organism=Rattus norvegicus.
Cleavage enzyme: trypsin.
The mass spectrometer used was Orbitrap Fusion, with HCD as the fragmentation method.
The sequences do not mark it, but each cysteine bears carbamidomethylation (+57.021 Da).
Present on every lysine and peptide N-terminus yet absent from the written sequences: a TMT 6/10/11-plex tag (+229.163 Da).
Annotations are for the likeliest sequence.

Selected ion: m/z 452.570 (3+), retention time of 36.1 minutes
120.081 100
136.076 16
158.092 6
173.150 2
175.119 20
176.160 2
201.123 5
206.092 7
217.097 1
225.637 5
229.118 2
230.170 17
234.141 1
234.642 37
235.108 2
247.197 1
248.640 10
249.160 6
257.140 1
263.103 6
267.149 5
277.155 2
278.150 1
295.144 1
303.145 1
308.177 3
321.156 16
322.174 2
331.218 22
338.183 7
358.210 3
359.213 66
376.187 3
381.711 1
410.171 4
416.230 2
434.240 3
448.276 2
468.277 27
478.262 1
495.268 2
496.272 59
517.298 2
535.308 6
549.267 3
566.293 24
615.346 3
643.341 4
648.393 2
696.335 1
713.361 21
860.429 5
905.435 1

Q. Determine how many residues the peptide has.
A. Its length is 8 residues.

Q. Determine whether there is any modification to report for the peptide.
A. Nope.

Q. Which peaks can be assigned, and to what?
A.
120.081	imm F
136.076	imm Y
158.092	y1-NH3
175.119	y1
201.123	DL-CO internal
229.118	DL internal
230.170	whole tag
235.108	FD-CO internal
248.640	b2++
249.160	LY-CO internal
263.103	FD internal
267.149	FF-CO internal
277.155	LY internal
295.144	FF internal
321.156	y2-NH3
322.174	b3++
331.218	a1
338.183	y2
359.213	b1
376.187	FDL internal
410.171	FFD internal
434.240	y3-NH3
468.277	a2
478.262	b2-H2O
496.272	b2
549.267	y4-NH3
566.293	y4
615.346	a3
643.341	b3
696.335	y5-NH3
713.361	y5
860.429	y6
905.435	b5

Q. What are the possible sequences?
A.
* EHFFDLYR: firm

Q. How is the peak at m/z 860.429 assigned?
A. The ion at m/z 860.429 is y6, corresponding to the last 6 residues (FFDLYR), charge 1+.

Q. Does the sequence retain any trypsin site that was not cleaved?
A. Zero.

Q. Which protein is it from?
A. Ankyrin 2 (Ank2, F1M5N3), residues 3420 to 3427; number of other genes with the same peptide: 1.